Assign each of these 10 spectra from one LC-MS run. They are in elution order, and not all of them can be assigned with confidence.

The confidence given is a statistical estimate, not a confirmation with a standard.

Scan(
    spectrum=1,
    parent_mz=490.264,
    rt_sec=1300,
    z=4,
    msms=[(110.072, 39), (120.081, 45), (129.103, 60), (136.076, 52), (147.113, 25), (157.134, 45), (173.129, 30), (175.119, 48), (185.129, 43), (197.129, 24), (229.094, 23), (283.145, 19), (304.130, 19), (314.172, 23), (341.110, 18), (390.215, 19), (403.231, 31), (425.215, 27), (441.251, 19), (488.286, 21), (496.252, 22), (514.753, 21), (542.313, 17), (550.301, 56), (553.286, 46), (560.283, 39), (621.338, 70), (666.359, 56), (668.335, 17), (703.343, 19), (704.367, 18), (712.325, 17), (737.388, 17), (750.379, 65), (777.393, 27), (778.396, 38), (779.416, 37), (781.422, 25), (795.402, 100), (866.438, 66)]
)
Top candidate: KLYHPSLPQN(+0.98)PGHEIAR [70%]; else KLYHPSLPQ(+0.98)NPGHEIAR [15%]; else something unlisted [15%]
Positional isomers that this scan does not fully resolve.
Fragment assignments (top candidate): immonium H = 110.07, immonium Y = 136.08, y1 = 175.12, int(EIA) = 314.17, y7²⁺ = 390.22, y4 = 488.29, b4 = 542.31, y10²⁺ = 560.28, y14²⁺ = 777.39, y7 = 779.42

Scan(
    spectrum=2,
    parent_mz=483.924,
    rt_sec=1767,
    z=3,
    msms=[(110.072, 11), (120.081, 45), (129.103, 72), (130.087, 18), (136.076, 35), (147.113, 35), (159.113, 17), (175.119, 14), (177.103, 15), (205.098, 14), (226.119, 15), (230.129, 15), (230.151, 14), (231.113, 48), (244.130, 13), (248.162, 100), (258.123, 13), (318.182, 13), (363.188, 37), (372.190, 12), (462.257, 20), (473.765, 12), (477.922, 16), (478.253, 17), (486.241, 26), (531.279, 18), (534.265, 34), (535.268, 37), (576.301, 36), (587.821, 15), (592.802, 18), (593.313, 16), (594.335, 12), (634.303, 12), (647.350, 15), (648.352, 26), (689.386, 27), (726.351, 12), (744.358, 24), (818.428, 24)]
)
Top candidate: unknown

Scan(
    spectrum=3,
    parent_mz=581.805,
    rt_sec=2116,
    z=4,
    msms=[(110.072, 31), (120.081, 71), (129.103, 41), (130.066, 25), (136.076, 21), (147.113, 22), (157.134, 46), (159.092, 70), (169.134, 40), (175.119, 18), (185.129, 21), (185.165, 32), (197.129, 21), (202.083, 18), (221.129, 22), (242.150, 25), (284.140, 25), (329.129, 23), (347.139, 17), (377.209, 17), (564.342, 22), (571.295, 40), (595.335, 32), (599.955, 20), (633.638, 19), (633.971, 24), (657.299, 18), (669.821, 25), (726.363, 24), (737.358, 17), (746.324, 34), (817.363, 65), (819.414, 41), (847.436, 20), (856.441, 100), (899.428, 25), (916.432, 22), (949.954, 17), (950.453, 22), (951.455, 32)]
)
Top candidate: unknown

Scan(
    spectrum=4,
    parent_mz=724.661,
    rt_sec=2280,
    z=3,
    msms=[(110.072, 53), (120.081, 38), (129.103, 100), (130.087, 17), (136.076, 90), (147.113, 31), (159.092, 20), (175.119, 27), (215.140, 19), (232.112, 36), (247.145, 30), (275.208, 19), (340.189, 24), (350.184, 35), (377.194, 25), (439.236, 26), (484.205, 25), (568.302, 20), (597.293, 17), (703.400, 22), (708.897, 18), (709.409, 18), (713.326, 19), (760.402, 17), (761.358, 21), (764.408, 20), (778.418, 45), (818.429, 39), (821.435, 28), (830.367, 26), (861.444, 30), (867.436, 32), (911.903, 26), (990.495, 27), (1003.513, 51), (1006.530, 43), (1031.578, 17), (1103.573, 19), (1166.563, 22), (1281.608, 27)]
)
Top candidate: (+27.99)-ALHYFSDDAGNDGDKTYVR [30%]; else something unlisted [70%]
Fragment assignments: immonium H = 110.07, immonium F = 120.08, immonium Y = 136.08, y1 = 175.12, b3 = 350.18, y13²⁺ = 713.33, y15²⁺ = 830.37, y16²⁺ = 911.90

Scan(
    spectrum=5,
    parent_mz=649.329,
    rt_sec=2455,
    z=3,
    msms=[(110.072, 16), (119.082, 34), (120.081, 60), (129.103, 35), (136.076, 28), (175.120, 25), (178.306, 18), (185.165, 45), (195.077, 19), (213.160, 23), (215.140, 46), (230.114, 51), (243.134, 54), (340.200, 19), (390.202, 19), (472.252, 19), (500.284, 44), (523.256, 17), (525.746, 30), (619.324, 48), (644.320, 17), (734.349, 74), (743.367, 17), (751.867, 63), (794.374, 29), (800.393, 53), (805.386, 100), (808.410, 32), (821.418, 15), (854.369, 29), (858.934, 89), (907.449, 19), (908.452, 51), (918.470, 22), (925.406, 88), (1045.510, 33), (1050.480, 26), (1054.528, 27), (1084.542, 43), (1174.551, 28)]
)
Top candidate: TQTLSQLEHSE(+57.02)AFIER [40%]; else TQTLSQLEHSEAFIE(+57.02)R [35%]; else something unlisted [25%]
Positional isomers that this scan does not fully resolve.
Fragment assignments (top candidate): immonium H = 110.07, immonium F = 120.08, y1 = 175.12, b2 = 230.11, int(FIE) = 390.20, y8²⁺ = 523.26, y10²⁺ = 644.32, y12²⁺ = 751.87, y13²⁺ = 808.41, y6 = 821.42, y14²⁺ = 858.93, y7 = 908.45, y8 = 1045.51, y9 = 1174.55

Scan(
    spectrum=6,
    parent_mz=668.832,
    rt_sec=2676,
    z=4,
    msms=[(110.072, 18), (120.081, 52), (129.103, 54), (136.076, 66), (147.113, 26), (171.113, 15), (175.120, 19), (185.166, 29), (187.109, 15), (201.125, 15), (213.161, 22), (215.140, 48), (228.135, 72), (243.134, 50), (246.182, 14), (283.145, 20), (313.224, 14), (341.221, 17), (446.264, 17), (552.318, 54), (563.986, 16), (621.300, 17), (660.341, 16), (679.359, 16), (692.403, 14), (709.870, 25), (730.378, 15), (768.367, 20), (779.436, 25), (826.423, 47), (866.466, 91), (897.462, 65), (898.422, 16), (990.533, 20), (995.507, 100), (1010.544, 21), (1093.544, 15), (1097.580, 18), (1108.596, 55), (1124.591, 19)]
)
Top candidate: no confident match

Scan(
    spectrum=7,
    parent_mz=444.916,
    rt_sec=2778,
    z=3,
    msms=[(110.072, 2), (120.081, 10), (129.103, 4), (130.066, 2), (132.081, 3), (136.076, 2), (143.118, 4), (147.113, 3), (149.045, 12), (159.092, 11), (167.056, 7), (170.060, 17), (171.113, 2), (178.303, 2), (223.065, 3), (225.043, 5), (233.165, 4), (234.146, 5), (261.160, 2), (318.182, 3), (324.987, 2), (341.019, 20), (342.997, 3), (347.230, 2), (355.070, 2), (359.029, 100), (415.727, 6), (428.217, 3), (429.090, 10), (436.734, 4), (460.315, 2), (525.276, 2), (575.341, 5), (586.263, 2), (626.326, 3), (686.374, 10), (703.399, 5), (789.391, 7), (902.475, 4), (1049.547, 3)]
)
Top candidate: IGLFLYD(+57.02)HLGK [20%]; else IGLFLYDH(+57.02)LGK [15%]; else something unlisted [65%]
Positional isomers that this scan does not fully resolve.
Fragment assignments (top candidate): immonium H = 110.07, immonium F = 120.08, y1-H2O = 129.10, immonium Y = 136.08, a2 = 143.12, y1 = 147.11, b2 = 171.11, y8²⁺ = 525.28, y5 = 626.33, y6 = 789.39, y7 = 902.48, y8 = 1049.55

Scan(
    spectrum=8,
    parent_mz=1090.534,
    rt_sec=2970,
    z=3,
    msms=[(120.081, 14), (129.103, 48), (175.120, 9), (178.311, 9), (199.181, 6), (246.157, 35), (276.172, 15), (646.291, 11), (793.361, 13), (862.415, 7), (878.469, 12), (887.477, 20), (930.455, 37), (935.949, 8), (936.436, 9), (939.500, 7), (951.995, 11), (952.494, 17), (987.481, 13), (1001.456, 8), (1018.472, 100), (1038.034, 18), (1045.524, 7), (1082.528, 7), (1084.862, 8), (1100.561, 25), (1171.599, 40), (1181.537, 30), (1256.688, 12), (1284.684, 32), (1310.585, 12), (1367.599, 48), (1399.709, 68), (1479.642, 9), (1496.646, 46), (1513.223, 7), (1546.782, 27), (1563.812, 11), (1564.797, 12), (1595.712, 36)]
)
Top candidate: VSTIRD(+14.02)EDGLAVDFKIEGEYPQFGNNDAR [15%]; else VSTIRDED(+14.02)GLAVDFKIEGEYPQFGNNDAR [15%]; else VSTIRDE(+14.02)DGLAVDFKIEGEYPQFGNNDAR [5%]; else VSTIR(+14.02)DEDGLAVDFKIEGEYPQFGNNDAR [5%]; else something unlisted [60%]
Positional isomers that this scan does not fully resolve.
Fragment assignments (top candidate): immonium F = 120.08, y1 = 175.12, y2 = 246.16, int(FK) = 276.17, y6 = 646.29, y7 = 793.36, b16-H2O²⁺ = 878.47, b16²⁺ = 887.48, b8 = 930.46, b17²⁺ = 952.00, b17²⁺ isotope = 952.49, b9 = 987.48, y9-NH3 = 1001.46, y9 = 1018.47, p-NH3³⁺ = 1084.86, b10 = 1100.56, b11 = 1171.60, y10 = 1181.54, y11 = 1310.59, y12 = 1367.60, y13 = 1496.65

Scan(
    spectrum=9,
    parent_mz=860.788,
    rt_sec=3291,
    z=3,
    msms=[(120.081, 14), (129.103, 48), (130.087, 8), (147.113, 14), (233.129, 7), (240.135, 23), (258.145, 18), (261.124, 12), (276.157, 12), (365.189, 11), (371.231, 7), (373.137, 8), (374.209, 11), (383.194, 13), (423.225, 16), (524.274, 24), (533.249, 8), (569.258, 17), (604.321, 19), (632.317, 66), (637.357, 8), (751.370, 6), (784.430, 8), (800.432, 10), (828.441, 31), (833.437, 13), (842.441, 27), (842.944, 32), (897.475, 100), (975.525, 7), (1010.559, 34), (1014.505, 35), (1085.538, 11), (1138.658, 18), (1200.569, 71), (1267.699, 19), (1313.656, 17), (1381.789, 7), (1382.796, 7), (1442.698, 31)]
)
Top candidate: no confident match

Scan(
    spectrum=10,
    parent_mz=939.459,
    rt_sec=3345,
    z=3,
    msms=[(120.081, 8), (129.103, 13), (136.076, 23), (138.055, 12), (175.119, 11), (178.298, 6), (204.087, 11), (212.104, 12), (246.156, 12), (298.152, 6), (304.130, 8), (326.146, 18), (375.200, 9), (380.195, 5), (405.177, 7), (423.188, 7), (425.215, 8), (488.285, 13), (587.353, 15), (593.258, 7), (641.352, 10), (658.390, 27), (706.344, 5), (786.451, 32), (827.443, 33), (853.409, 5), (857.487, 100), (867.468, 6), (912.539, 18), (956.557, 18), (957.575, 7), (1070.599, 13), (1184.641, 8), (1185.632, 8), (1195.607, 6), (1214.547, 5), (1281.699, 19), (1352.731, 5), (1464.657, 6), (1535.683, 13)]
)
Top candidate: ASYSMEFLKYD(+14.02)DAPNNVAQAVIEAR [20%]; else ASYSMEFLKYDD(+14.02)APNNVAQAVIEAR [20%]; else ASYSME(+14.02)FLKYDDAPNNVAQAVIEAR [10%]; else ASYSMEFLK(+14.02)YDDAPNNVAQAVIEAR [5%]; else something unlisted [45%]
Positional isomers that this scan does not fully resolve.
Fragment assignments (top candidate): immonium F = 120.08, immonium Y = 136.08, y1 = 175.12, int(PN) = 212.10, y2 = 246.16, b3-H2O = 304.13, int(PNN) = 326.15, y3 = 375.20, int(PNNV) = 425.22, y4 = 488.29, y5 = 587.35, y12²⁺ = 641.35, y6 = 658.39, y7 = 786.45, y8 = 857.49, y9 = 956.56, y10 = 1070.60, y11 = 1184.64, y21-H2O²⁺ = 1195.61, y12 = 1281.70, y13 = 1352.73, b13 = 1535.68

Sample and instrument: Enzyme: trypsin. Instrument: Orbitrap Fusion Lumos; fragmentation: HCD.